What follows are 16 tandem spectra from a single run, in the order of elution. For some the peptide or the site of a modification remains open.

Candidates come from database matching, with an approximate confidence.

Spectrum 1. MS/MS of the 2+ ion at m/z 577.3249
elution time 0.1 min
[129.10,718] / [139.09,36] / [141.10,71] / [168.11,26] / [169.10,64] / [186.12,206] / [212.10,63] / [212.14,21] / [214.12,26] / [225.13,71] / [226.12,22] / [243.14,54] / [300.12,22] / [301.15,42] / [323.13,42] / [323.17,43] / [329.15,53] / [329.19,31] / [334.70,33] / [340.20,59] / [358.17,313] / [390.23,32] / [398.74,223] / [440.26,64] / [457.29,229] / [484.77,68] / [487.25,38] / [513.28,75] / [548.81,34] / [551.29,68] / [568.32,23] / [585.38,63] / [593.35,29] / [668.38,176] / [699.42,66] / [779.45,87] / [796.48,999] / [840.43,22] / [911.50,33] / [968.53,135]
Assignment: GKGDPNKPRGK
Estimated confidence: 99%
Mods: none | Protein's organism: Mus musculus
Peaks accounted for:
  129.10 y1-H2O
  168.11 b2-H2O
  169.10 b2-NH3
  186.12 b2
  212.10 int(PN)
  225.13 b3-H2O
  226.12 b3-NH3
  243.14 b3
  301.15 int(KGD)
  340.20 int(PNK)
  358.17 b4
  390.23 y7-NH3++
  398.74 y7++
  440.26 y4-NH3
  457.29 y4
  484.77 y9++
  548.81 y10++
  568.32 prec-H2O++
  585.38 y5
  593.35 int(PNKPR)
  699.42 y6
  779.45 y7-NH3
  796.48 y7
  911.50 y8
  968.53 y9

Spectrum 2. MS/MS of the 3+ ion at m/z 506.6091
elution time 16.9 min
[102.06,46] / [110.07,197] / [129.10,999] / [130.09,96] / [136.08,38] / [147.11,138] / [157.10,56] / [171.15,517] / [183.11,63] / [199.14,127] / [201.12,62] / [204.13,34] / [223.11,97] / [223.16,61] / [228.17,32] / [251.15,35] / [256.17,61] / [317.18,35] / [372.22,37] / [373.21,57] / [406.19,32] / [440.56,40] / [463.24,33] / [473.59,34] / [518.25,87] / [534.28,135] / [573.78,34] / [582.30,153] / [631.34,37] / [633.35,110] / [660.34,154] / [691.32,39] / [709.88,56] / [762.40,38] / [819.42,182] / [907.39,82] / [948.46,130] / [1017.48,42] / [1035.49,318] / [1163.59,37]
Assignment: VVGVKSEGEVARC(+57.02)K
Estimated confidence: 99%
Mods: carbamidomethylation on C13 | Protein's organism: Mus musculus
Peaks accounted for:
  102.06 immonium E
  129.10 y1-H2O
  130.09 y1-NH3
  147.11 y1
  157.10 int(VG)
  171.15 a2
  199.14 b2
  228.17 a3
  256.17 b3
  317.18 y5++
  372.22 int(GVKS)
  440.56 y12+++
  463.24 y3
  473.59 y13+++
  518.25 y9++
  534.28 y4
  573.78 y10-NH3++
  582.30 y10++
  633.35 y5
  660.34 y12++
  709.88 y13++
  762.40 y6
  819.42 y7
  948.46 y8
  1017.48 y9-H2O
  1035.49 y9
  1163.59 y10

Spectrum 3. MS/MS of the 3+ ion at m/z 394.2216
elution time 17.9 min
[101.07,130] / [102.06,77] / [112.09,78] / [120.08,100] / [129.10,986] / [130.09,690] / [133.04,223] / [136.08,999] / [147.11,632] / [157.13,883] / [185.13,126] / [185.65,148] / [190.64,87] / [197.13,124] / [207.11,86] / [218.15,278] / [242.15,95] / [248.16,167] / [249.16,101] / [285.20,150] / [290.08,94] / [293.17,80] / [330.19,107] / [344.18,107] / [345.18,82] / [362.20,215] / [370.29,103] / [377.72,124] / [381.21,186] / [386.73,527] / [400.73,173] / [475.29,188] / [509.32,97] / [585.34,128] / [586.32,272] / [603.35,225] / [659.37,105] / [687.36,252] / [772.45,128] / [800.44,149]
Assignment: RKIC(+57.02)ELYAK
Estimated confidence: 65%
Other contenders: RKLC(+57.02)ELYAK (35%)
Peaks accounted for under the best match:
  102.06 immonium E
  112.09 immonium R-NH3
  129.10 y1-H2O
  130.09 y1-NH3
  133.04 immonium C(cam)
  136.08 immonium Y
  147.11 y1
  190.64 b3-H2O++
  218.15 y2
  285.20 b2
  290.08 int(C(+57.02)E)
  344.18 b5++
  370.29 a3
  381.21 y3
  400.73 b6++
  659.37 a5
  687.36 b5
  772.45 a6
  800.44 b6

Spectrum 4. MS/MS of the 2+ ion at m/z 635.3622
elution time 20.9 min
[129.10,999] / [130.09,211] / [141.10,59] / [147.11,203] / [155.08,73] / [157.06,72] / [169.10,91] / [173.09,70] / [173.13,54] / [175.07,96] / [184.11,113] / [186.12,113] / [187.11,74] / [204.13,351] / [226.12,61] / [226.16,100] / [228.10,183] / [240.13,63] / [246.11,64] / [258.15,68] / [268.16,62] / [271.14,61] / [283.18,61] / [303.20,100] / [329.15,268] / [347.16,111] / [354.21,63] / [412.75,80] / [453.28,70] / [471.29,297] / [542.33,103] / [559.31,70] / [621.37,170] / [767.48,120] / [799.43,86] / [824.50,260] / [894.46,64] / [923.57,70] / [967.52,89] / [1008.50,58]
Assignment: SSATVGPKAPAVGK
Estimated confidence: 99%
Mods: none | Protein's organism: Mus musculus
Peaks accounted for:
  129.10 y1-H2O
  130.09 y1-NH3
  141.10 int(AP-CO)
  147.11 y1
  155.08 int(GP)
  157.06 b2-H2O
  169.10 int(AP)
  173.09 int(AT)
  175.07 b2
  186.12 y2-H2O
  187.11 y2-NH3
  204.13 y2
  226.16 int(PK)
  228.10 b3-H2O
  240.13 int(APA)
  246.11 b3
  258.15 int(TVG)
  268.16 int(PAV)
  283.18 int(GPK)
  303.20 y3
  329.15 b4-H2O
  347.16 b4
  354.21 int(GPKA)
  412.75 y9++
  471.29 y5
  542.33 y6
  767.48 y8
  799.43 b9
  824.50 y9
  923.57 y10
  967.52 b11

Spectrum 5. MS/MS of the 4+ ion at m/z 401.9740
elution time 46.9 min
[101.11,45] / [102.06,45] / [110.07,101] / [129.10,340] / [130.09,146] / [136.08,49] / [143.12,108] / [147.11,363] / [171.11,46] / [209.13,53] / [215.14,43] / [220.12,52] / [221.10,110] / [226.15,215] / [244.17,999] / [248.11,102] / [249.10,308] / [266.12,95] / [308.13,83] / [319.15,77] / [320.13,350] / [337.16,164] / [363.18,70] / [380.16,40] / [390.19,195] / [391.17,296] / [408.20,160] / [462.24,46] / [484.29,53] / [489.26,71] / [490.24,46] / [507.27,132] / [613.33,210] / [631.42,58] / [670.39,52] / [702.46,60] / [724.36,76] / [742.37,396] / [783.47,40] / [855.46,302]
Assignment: QHAAVLEERVLDPK
Estimated confidence: 90%
Mods: none | Protein's organism: Mus musculus
Peaks accounted for:
  101.11 immonium K
  102.06 immonium E
  110.07 immonium H
  129.10 y1-H2O
  130.09 y1-NH3
  143.12 int(AV-CO)
  147.11 y1
  171.11 int(AV)
  226.15 y2-H2O
  244.17 y2
  248.11 b2-H2O
  249.10 b2-NH3
  266.12 b2
  319.15 b3-H2O
  320.13 b3-NH3
  337.16 b3
  390.19 b4-H2O
  391.17 b4-NH3
  408.20 b4
  484.29 int(RVLD)
  489.26 b5-H2O
  490.24 b5-NH3
  507.27 b5
  670.39 y12++

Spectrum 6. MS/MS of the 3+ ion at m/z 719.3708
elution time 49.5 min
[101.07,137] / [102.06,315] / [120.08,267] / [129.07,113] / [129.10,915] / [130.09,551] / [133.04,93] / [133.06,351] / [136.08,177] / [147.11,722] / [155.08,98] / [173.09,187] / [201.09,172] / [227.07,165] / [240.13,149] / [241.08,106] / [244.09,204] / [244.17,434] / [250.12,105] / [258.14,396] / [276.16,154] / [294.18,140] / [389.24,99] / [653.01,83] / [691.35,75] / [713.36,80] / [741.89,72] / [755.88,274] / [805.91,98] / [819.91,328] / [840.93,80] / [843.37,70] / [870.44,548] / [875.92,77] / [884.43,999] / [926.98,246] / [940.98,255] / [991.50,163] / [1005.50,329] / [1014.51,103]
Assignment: AEEQAVRQRELAEQELEK
Estimated confidence: 90%
Mods: none | Protein's organism: Mus musculus
Peaks accounted for:
  101.07 immonium Q
  102.06 immonium E
  129.10 y1-H2O
  130.09 y1-NH3
  147.11 y1
  173.09 a2
  201.09 b2
  258.14 y2-H2O
  276.16 y2
  389.24 y3
  713.36 prec-H2O+++
  755.88 b13++
  819.91 b14++
  875.92 b15-NH3++
  884.43 b15++
  940.98 b16++
  1005.50 b17++

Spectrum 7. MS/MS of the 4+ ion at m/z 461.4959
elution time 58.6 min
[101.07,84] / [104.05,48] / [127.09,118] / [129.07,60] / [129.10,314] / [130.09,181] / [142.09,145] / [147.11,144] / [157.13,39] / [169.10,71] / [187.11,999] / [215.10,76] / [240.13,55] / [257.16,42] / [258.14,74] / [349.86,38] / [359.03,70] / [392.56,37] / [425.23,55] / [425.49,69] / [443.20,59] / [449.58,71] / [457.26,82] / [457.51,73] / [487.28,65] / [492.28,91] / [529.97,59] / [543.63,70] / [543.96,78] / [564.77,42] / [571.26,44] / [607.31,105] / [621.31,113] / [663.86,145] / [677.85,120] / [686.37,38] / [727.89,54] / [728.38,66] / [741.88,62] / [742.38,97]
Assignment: DVGNRDQMAAARGILQK
Estimated confidence: 60%
Other contenders: something unlisted (40%)
Peaks accounted for:
  101.07 immonium Q
  104.05 immonium M
  129.10 y1-H2O
  130.09 y1-NH3
  147.11 y1
  187.11 a2
  215.10 b2
  257.16 y2-H2O
  258.14 y2-NH3
  443.20 int(GNRD)
  543.63 y15+++
  543.96 y15+++ isotope

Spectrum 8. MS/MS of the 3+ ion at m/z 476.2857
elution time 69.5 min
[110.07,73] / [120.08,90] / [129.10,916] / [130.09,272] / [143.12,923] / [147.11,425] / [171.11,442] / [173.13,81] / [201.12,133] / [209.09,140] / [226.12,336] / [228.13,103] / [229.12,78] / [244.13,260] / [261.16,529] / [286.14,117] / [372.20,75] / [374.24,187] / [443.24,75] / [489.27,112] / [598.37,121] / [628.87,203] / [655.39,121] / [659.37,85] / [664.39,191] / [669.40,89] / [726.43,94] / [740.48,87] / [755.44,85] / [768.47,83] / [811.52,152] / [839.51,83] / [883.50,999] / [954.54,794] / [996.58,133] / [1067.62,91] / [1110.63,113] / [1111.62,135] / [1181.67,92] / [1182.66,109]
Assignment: VAGASRIIGIDINK
Estimated confidence: 99%
Mods: none | Protein's organism: Mus musculus
Peaks accounted for:
  129.10 y1-H2O
  130.09 y1-NH3
  143.12 a2
  147.11 y1
  171.11 b2
  201.12 int(ID-CO)
  228.13 b3
  229.12 int(ID)
  244.13 y2-NH3
  261.16 y2
  286.14 int(GID)
  372.20 int(GASR)
  374.24 y3
  489.27 y4
  628.87 y12++
  655.39 b7
  659.37 y6
  664.39 y13++
  740.48 a8
  768.47 b8

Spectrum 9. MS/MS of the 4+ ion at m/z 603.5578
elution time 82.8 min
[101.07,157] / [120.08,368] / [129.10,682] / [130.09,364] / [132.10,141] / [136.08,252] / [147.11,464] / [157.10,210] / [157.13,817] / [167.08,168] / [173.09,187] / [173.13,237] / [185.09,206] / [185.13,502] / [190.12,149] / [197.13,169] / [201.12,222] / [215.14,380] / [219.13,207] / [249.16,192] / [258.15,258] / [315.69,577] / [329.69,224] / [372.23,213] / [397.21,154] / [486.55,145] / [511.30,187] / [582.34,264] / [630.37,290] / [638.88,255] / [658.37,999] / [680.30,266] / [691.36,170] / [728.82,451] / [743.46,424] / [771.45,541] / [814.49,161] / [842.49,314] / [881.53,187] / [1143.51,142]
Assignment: LAPGRSLFIPSESSYDRC(+57.02)VEK
Estimated confidence: 90%
Mods: carbamidomethylation on C18 | Protein's organism: Mus musculus
Peaks accounted for:
  120.08 immonium F
  129.10 y1-H2O
  130.09 y1-NH3
  136.08 immonium Y
  147.11 y1
  157.13 a2
  185.13 b2
  258.15 y2-H2O
  511.30 int(PGRSL)
  582.34 b6
  658.37 int(PGRSLF)
  680.30 y11++
  691.36 y5
  728.82 y12++
  814.49 a8
  842.49 b8
  1143.51 y9

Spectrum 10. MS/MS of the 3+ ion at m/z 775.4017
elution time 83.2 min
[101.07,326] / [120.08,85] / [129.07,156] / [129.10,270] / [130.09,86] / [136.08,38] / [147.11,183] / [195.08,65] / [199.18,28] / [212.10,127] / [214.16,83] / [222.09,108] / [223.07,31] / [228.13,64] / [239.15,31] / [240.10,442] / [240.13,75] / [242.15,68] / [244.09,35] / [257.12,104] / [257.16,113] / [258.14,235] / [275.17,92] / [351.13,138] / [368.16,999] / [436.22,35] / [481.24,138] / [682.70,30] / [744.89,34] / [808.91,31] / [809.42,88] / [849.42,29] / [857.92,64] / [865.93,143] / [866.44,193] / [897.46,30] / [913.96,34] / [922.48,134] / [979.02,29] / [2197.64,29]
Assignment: (-17.03)-QQQLLNEENLRKQEESVQK
Estimated confidence: 90%
Mods: cyclisation to pyroglutamate on the N-terminus | Protein's organism: Mus musculus
Peaks accounted for:
  101.07 immonium Q
  129.10 y1-H2O
  130.09 y1-NH3
  147.11 y1
  212.10 a2
  214.16 int(QL-CO)
  222.09 b2-H2O
  223.07 b2-NH3
  228.13 int(LN)
  240.10 b2
  242.15 int(QL)
  244.09 int(NE)
  257.12 int(QQ)
  257.16 y2-H2O
  258.14 y2-NH3
  275.17 y2
  351.13 b3-NH3
  368.16 b3
  481.24 b4
  808.91 y13++
  865.93 y14++
  866.44 y14++ isotope
  913.96 y15-NH3++
  922.48 y15++
  979.02 y16++

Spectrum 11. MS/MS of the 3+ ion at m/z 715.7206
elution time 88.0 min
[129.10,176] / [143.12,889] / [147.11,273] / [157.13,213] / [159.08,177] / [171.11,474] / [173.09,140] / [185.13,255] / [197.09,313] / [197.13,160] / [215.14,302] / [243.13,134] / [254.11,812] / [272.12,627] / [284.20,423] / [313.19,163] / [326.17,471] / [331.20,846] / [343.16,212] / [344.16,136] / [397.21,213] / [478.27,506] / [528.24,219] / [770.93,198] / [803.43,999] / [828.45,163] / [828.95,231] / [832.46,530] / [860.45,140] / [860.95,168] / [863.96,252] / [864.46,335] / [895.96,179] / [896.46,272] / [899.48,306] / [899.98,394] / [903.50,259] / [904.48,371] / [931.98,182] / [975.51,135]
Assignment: GILAADESVGTM(+15.99)GNRLQRIK
Estimated confidence: 90%
Mods: oxidation on M12 | Protein's organism: Mus musculus
Peaks accounted for:
  129.10 y1-H2O
  143.12 a2
  147.11 y1
  171.11 b2
  284.20 b3
  828.45 y15-CH4SO++
  828.95 y15-CH4SO++ isotope
  860.45 y15++
  860.95 y15++ isotope
  863.96 y16-CH4SO++
  864.46 y16-CH4SO++ isotope
  895.96 y16++
  896.46 y16++ isotope

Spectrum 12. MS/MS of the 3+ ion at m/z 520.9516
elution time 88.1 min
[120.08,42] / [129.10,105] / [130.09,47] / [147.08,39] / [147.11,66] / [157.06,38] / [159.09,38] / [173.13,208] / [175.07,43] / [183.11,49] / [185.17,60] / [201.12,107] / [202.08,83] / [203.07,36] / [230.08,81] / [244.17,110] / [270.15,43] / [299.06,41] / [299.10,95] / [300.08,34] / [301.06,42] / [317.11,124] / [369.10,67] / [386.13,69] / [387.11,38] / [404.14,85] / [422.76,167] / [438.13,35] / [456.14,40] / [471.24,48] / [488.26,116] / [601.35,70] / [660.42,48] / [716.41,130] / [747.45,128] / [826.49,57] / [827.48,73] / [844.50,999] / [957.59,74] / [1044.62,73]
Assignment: ISSNDSLPSFRLPK
Estimated confidence: 99%
Mods: none | Protein's organism: Mus musculus
Peaks accounted for:
  120.08 immonium F
  129.10 y1-H2O
  130.09 y1-NH3
  147.08 int(SS-CO)
  147.11 y1
  157.06 int(SS-H2O)
  173.13 a2
  175.07 int(SS)
  183.11 b2-H2O
  201.12 b2
  202.08 int(SN)
  203.07 int(DS)
  230.08 int(ND)
  244.17 y2
  270.15 b3-H2O
  299.10 int(SND-H2O)
  317.11 int(SND)
  404.14 int(SSND)
  422.76 y7++
  488.26 int(PSFR)
  601.35 int(PSFRL)
  660.42 y5
  747.45 y6
  826.49 y7-H2O
  827.48 y7-NH3
  844.50 y7
  957.59 y8
  1044.62 y9

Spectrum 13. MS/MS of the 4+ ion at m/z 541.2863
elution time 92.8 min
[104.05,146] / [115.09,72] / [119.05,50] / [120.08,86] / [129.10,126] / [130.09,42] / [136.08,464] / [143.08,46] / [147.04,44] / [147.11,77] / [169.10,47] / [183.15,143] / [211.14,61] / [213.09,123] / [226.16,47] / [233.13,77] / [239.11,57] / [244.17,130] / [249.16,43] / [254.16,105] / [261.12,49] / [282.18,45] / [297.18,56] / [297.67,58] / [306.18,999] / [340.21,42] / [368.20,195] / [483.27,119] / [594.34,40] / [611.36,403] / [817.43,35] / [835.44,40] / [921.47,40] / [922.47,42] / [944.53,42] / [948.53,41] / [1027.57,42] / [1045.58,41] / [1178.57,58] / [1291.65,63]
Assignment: YPLAVRPFYTMPDPRNPK
Estimated confidence: 90%
Mods: none | Protein's organism: Mus musculus
Peaks accounted for:
  104.05 immonium M
  120.08 immonium F
  129.10 y1-H2O
  130.09 y1-NH3
  136.08 immonium Y
  147.11 y1
  183.15 int(PL-CO)
  211.14 int(PL)
  213.09 int(PD)
  226.16 y2-H2O
  233.13 a2
  244.17 y2
  254.16 int(RP)
  261.12 b2
  282.18 int(PLA)
  297.67 y5-NH3++
  306.18 y5++
  368.20 int(PRN)
  594.34 y5-NH3
  611.36 y5
  944.53 b8

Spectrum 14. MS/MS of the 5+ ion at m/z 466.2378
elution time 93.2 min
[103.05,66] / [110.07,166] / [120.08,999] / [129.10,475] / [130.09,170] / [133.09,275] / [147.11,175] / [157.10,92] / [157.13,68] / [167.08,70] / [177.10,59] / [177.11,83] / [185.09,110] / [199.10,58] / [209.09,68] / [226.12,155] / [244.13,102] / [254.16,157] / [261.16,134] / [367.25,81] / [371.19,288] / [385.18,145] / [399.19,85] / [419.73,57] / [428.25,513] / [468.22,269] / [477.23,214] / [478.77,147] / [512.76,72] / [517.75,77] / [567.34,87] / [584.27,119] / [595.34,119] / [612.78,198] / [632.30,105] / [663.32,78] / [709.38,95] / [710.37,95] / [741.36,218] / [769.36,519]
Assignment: ALRMC(+57.02)HPSVDGFTPRLPMNK
Estimated confidence: 90%
Mods: carbamidomethylation on C5 | Protein's organism: Mus musculus
Peaks accounted for:
  110.07 immonium H
  120.08 immonium F
  129.10 y1-H2O
  130.09 y1-NH3
  147.11 y1
  157.10 int(PS-CO)
  157.13 a2
  167.08 int(PS-H2O)
  185.09 int(PS)
  244.13 y2-NH3
  254.16 int(PR)
  261.16 y2
  367.25 int(PRL)
  385.18 b6++
  399.19 int(PSVD)
  419.73 y7-NH3++
  428.25 y7++
  468.22 b8-H2O++
  477.23 b8++
  478.77 y8++
  517.75 b9-H2O++
  584.27 b10++
  595.34 int(PRLPM)
  612.78 b11++
  632.30 b5
  709.38 int(PRLPMN)
  741.36 a6
  769.36 b6

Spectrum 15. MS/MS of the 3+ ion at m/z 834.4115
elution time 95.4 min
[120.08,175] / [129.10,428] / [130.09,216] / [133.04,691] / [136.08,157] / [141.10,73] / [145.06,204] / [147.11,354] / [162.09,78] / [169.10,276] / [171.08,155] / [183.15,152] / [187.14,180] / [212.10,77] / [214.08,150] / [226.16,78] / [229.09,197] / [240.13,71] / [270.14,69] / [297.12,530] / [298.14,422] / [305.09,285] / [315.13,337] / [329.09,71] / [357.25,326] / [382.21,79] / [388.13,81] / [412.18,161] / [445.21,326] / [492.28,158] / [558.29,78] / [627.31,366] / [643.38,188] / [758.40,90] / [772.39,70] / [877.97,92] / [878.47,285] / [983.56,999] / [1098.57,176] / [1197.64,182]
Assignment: SGC(+57.02)TINNPAEFIVDPKDAGSAPLK
Estimated confidence: 90%
Mods: carbamidomethylation on C3 | Protein's organism: Mus musculus
Peaks accounted for:
  120.08 immonium F
  129.10 y1-H2O
  130.09 y1-NH3
  133.04 immonium C(cam)
  145.06 b2
  147.11 y1
  298.14 int(PAE)
  305.09 b3
  357.25 y3
  388.13 b4-H2O
  412.18 int(NPAE)
  445.21 int(PAEF)
  492.28 y10++
  558.29 int(PAEFI)
  643.38 y7
  758.40 y8
  877.97 y17++
  983.56 y10
  1098.57 y11
  1197.64 y12

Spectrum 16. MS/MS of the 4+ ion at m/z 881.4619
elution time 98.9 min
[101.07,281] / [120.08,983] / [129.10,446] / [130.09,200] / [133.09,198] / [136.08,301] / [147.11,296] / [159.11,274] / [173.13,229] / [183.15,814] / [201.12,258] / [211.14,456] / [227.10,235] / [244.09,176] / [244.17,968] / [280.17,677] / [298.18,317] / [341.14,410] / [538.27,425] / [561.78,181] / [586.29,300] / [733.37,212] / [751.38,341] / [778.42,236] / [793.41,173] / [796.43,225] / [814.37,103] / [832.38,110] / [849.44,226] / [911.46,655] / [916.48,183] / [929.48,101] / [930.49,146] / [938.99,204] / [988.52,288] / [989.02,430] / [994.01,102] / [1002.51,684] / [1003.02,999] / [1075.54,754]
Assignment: GDGRSLPLDQTLPRQGPSQPLSFPENYQSLPK
Estimated confidence: 90%
Mods: none | Protein's organism: Mus musculus
Peaks accounted for:
  101.07 immonium Q
  120.08 immonium F
  129.10 y1-H2O
  130.09 y1-NH3
  136.08 immonium Y
  147.11 y1
  173.13 int(SL-CO)
  183.15 int(LP-CO)
  201.12 int(SL)
  211.14 int(LP)
  227.10 int(PE)
  244.09 int(DQ)
  244.17 y2
  280.17 int(SLP-H2O)
  298.18 int(SLP)
  341.14 int(PEN)
  538.27 y9++
  561.78 b11-H2O++
  586.29 b6
  751.38 y13-H2O++
  778.42 b8-H2O
  796.43 b8
  849.44 y7
  911.46 b9
  929.48 b18-H2O++
  994.01 b19-NH3++
  1002.51 b19++
  1003.02 b19++ isotope
  1075.54 y9

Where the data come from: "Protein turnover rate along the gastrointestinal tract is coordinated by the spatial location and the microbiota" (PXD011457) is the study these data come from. The biological material was derived from Mus musculus. Experimental condition: fraction: SAX fraction pH 11. Digestion enzyme: trypsin. The fragmentation method was HCD.